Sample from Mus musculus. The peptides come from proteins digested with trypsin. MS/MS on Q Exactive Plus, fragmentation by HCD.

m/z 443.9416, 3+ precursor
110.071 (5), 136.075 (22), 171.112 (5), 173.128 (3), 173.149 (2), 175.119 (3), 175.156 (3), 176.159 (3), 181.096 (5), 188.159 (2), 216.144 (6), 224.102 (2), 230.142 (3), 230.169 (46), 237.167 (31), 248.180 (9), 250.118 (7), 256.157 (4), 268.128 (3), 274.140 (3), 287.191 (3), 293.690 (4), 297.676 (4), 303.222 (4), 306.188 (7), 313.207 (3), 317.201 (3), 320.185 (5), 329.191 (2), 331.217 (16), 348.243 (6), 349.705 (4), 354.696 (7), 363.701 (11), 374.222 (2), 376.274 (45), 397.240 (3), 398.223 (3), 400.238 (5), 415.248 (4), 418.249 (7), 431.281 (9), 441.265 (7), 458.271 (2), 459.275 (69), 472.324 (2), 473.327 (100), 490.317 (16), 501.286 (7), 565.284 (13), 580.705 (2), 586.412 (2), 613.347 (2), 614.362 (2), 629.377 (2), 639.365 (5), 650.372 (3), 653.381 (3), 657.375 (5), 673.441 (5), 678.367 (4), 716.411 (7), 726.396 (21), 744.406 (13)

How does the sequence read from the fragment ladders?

Precursor neutral mass is 1328.803 Da (m/z 443.9416, charge state 3+).

We read the y series from the C-terminus, starting from water plus a proton (19.018):
y1 376.274: +357.256 = K(+229.16)
y2 473.327: +97.053 = P
y3 586.412: +113.085 = L/I
y4 673.441: +87.029 = S
How far from the last y ion to MH+? 656.37 = residues not identified by this step

b series, reading in from the N-terminus, initial value a proton (1.007):
b1 331.217: +330.210 = T with the terminal +229.16
b2 459.275: +128.058 = Q
b4 657.375: +198.100 = a gap (could be P + T, in either order)
b5 744.406: +87.031 = S
From the final b ion to the full peptide (MH+, water subtracted): 567.39 = residues not identified by this step

So far the sequence reads (tmt)-TQ<198.100>SLPK(tmt), with masses in place of the unread parts. Read L as L or I.

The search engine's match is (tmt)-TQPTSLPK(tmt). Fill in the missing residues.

Gap 198.100 -> PT (198.100)
Peptide mass: 1328.807 Da (calculated).

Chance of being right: 99%
Ion assignments: 473.327: y2, 459.275: b2, 230.169: tag ion, 376.274: y1, 237.167: y2^2+, 726.396: b5-H2O, 331.217: b1, 744.406: b5, 431.281: a2, 441.265: b2-H2O, 716.411: a5, 657.375: b4, 639.365: b4-H2O, 673.441: y4, 303.222: a1, 629.377: a4, 586.412: y3